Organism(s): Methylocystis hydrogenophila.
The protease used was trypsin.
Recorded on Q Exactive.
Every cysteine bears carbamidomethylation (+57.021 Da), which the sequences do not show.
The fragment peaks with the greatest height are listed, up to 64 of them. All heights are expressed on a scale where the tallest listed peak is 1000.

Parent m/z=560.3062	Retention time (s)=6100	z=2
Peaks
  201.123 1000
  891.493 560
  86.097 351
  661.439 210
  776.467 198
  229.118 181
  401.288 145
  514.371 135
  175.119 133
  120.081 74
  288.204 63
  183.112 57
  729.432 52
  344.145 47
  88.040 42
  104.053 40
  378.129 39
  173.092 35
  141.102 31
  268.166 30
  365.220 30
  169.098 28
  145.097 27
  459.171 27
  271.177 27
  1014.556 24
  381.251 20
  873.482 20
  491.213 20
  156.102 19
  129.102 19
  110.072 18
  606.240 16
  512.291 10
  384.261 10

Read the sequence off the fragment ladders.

Precursor m/z 560.3062 at 2+ works out to 1118.598 Da neutral mass.

Start at 19.018 (water plus a proton) and follow the y series from the C-terminus:
y1 175.119: +156.101 = R
y2 288.204: +113.085 = L/I
y3 401.288: +113.084 = L/I
y4 514.371: +113.083 = L/I
y5 661.439: +147.068 = F
y6 776.467: +115.028 = D
y7 891.493: +115.026 = D
Remainder from the last y ion to MH+: 228.11 = possibly D + L/I, or E + V, or M + P (order not shown)

b ions in order from the N-terminus, measured from a proton (1.007):
b2 229.118: +228.111 = possibly D + L/I, or E + V, or M + P (order not shown)
b3 344.145: +115.027 = D
b4 459.171: +115.026 = D
b5 606.240: +147.069 = F

From these steps alone: (228.111 Da)DDFLLLR. L is written for L/I.

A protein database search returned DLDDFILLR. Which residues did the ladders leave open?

228.111 = DL (calculated 228.111)
Whole peptide: calculated 1118.597 Da, measured 1118.598.

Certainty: 99%
Fragment annotation:
mz,ion
86.10,immonium L/I
88.04,a1
120.08,immonium F
175.12,y1
201.12,a2
229.12,b2
271.18,y2-NH3
288.20,y2
344.15,b3
378.13,int DDF
384.26,y3-NH3
401.29,y3
459.17,b4
491.21,int LDDF
514.37,y4
606.24,b5
661.44,y5
776.47,y6
873.48,y7-H2O
891.49,y7